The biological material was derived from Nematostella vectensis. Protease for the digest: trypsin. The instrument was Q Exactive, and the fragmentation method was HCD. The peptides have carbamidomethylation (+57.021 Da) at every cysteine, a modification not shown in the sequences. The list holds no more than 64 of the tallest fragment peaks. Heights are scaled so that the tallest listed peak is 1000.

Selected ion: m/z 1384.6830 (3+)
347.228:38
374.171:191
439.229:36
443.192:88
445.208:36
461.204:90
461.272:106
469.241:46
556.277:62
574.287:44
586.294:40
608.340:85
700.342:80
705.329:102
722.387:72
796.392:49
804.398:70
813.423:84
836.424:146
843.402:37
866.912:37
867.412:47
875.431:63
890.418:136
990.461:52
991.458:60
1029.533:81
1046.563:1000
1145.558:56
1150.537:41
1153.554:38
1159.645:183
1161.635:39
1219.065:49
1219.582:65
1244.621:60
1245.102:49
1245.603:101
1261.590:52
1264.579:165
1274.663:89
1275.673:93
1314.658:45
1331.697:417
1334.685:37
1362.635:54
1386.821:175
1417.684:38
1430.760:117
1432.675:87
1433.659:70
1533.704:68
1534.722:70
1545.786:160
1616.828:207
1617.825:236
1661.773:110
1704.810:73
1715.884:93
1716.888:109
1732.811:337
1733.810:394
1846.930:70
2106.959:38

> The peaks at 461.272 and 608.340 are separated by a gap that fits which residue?
A residue mass of 147.068, that of phenylalanine (F), matches the observed gap of 147.068.

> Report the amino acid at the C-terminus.
Lysine (K)

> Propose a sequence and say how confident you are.
WESSMLRPYNPATGAAPFESLMVADVGDIPINNFNISK - 99%

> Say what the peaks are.
- y3, 347.228
- y4, 461.272
- y5, 608.340
- y6, 722.387
- y7, 836.424
- y9, 1046.563
- y10, 1159.645
- y11, 1274.663
- y12, 1331.697
- y13, 1430.760
- y14, 1545.786
- y15, 1616.828
- y16, 1715.884
- y17, 1846.930
- b7, 890.418
- b9, 1150.537
- b10, 1264.579
- b12, 1432.675
- b13, 1533.704
- b15, 1661.773
- b16, 1732.811
- b16++, 866.912
- b21++, 1153.554
- b22++, 1219.065
- y9-NH3, 1029.533
- y12-NH3, 1314.658
- a16, 1704.810
- internal-PFE, 374.171
- internal-PINN, 439.229
- internal-APFE, 445.208
- internal-PFES, 461.204
- internal-PATGAA, 469.241
- internal-PFESL, 574.287
- internal-PINNF, 586.294
- internal-PINNFN, 700.342
- internal-PFESLM, 705.329
- b16++ iso1, 867.412
- y11 iso1, 1275.673
- y15 iso1, 1617.825
- y16 iso1, 1716.888
- b16 iso1, 1733.810

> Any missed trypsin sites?
No, none.